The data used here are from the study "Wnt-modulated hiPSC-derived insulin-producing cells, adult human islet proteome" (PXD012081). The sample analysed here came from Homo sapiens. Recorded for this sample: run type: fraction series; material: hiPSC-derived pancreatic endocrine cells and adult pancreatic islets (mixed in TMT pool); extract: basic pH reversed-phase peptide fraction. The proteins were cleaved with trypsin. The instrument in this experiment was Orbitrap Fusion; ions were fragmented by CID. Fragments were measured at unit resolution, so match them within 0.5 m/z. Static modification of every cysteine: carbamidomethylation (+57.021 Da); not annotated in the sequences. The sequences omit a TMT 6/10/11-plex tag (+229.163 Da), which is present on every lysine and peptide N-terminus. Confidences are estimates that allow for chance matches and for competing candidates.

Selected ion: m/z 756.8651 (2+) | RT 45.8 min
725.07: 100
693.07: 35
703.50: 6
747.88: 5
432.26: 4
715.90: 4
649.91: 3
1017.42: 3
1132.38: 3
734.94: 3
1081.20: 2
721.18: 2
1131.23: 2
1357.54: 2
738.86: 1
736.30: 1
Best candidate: M[Oxidation]SEIM[Oxidation]IDAEGR (0.60)
Labelled peaks: precursor-H2O²⁺ at 747.88; y4 at 432.26